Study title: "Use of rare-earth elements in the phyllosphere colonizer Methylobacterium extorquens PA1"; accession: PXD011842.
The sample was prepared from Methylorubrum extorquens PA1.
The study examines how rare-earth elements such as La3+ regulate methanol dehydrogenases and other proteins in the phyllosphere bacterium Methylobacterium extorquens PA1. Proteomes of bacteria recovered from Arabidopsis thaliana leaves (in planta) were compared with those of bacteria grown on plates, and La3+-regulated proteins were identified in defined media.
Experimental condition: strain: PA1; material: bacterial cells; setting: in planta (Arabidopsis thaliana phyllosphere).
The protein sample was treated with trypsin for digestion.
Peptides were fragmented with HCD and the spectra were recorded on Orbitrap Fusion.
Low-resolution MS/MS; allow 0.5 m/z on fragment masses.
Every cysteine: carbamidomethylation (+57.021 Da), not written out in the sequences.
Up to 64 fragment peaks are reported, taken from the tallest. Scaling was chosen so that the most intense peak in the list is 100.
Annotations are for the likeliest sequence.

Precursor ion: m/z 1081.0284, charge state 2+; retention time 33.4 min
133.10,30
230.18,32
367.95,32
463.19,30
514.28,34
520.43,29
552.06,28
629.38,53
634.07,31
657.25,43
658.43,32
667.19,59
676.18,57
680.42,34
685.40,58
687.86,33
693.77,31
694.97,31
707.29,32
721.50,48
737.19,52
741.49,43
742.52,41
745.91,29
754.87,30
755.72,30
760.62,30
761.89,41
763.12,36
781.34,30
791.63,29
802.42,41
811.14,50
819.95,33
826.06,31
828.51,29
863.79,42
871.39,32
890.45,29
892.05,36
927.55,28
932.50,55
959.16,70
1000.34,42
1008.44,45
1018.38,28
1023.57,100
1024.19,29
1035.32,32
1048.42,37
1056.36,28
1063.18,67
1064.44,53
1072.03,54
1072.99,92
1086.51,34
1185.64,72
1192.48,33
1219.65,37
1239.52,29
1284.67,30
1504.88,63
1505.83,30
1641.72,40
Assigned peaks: 463.19 y5, 520.43 y6 +G, 791.63 y9 +GLT, 1219.65 y15, 1504.88 y18 +PST, 1023.57 y23^2+, 657.25 b6, 1086.51 b11, 1185.64 b12 +V, 1641.72 b18, 1072.03 p-H2O^2+, 1505.83 y18 iso1
First choice: DRNEAAPSTGSVGAGGLTGSGATK
ID confidence: 90%
Alternative assignments: none close
PTMs: none
Elemental formula: C86H145N29O36
Bonds covered: 8 of 23
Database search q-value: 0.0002
Protein match: Uncharacterized protein (TK0001_3558, A0A2N9ASL3)
Stretches of unproven order: R2-A6, P7-T9, G10-S11, G13-G15, G16-T18, S20-K24